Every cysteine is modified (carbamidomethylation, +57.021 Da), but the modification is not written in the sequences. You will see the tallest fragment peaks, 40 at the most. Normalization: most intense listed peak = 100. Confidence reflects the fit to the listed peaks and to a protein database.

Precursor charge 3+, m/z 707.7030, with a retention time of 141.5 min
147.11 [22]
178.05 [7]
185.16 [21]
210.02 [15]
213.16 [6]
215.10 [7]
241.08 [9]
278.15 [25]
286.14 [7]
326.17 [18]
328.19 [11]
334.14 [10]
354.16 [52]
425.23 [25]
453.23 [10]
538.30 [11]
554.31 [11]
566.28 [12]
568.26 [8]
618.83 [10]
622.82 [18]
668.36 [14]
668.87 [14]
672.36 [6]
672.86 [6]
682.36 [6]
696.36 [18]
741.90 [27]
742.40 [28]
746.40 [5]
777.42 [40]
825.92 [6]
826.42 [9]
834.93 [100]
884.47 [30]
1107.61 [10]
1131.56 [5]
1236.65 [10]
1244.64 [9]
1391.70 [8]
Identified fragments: 147.11 = y1; 278.15 = y2; 538.30 = y4; 1107.61 = y8; 554.31 = y8(2+); 1236.65 = y9; 618.83 = y9(2+); 668.36 = y10(2+); 741.90 = y11(2+); 777.42 = y12(2+); 834.93 = y13(2+); 884.47 = y14(2+); 241.08 = b2; 354.16 = b3; 453.23 = b4; 568.26 = b5; 825.92 = y13-H2O(2+); 826.42 = y13-NH3(2+); 326.17 = a3; 185.16 = int. LV-CO; 213.16 = int. LV; 215.10 = int. VD; 328.19 = int. LVD; 334.14 = int. DAF; 668.87 = y10(2+) iso1; 742.40 = y11(2+) iso1
Match: [Gln->pyro-Glu]-QELVDAFVEHRYLLFMK
How sure: 99%
Close rivals: none close
Matched intensity: 78%; Cleavages seen: 11 of 16; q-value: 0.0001; Precursor neutral mass: 2120.087 Da

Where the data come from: The study covers Homo sapiens and Mus musculus. Protease: trypsin. Data were collected on Q Exactive.